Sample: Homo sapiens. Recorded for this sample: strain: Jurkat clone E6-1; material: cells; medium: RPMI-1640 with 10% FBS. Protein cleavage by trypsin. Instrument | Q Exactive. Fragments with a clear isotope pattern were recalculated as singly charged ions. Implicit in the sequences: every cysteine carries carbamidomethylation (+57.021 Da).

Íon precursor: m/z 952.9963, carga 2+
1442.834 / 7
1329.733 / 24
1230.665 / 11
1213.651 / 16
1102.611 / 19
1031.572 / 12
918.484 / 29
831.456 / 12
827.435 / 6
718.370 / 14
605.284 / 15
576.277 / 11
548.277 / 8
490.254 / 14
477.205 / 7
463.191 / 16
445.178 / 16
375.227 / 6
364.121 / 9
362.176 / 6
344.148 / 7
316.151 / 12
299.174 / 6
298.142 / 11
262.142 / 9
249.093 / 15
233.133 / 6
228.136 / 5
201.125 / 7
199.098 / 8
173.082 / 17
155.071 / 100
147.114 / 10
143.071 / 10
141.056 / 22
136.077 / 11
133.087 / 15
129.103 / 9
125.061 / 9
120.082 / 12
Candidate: VDTM(+15.99)IVQAISLLDDLDK (high)
Modified residues: oxidation on M4 | Formula: C82H141N19O30S | Calculated mass: 1903.9812 Da | Error: -1.7 ppm | Intensity explained: 61% | Protein: Nucleolar protein 58 (NOP58, Q9Y2X3) | Location: 158-174 | Species: Homo sapiens | Stretches of unproven order: V1-T3
Identified fragments:
129.10 y1-H2O
147.11 y1
201.13 internal IS
228.14 internal VQ
249.09 internal TM(+15.99)
262.14 y2
298.14 b3-H2O
299.17 internal VQA
316.15 b3
344.15 internal LDD
362.18 internal TM(+15.99)I
364.12 internal DTM(+15.99)
375.23 y3
445.18 b4-H2O
463.19 b4
477.21 internal DTM(+15.99)I
490.25 y4
548.28 a5
576.28 b5
605.28 y5
718.37 y6
831.46 y7
918.48 y8
1031.57 y9
1102.61 y10
1213.65 y11-NH3
1230.67 y11
1329.73 y12
1442.83 y13